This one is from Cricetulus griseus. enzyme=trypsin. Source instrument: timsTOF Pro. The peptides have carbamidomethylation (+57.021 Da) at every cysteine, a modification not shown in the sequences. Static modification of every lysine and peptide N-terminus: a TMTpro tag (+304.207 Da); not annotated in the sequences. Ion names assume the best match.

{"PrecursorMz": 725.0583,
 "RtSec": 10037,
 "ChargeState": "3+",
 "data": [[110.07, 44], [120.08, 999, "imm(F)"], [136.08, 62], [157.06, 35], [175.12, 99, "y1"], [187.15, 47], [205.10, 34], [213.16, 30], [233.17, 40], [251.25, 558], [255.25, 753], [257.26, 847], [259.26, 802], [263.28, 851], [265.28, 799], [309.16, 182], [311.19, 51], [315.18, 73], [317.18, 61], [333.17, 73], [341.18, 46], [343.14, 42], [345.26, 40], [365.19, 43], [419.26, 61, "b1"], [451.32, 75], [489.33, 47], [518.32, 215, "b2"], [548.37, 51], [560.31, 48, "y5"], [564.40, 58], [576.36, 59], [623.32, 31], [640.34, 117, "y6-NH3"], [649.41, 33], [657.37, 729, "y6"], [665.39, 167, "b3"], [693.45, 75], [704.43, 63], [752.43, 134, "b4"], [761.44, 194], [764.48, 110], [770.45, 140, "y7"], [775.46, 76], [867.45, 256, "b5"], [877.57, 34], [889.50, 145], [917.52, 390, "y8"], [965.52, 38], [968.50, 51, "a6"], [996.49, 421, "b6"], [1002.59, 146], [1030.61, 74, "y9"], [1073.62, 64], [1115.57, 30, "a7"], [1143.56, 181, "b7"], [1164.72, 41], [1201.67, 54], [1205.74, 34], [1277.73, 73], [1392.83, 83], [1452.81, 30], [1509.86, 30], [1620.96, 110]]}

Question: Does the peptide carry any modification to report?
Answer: No modification to report.

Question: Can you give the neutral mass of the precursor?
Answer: Multiplying (m/z − 1.00728) by 3 gives a neutral mass of 2172.153 Da.

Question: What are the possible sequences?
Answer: NVFSDEFIFLPGNTLR
Confidence in the match: 0.99

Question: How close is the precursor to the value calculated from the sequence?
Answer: The error is -0.4 ppm, given a calculated m/z of 725.0586.

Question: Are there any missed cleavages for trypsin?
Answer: No missed cleavages.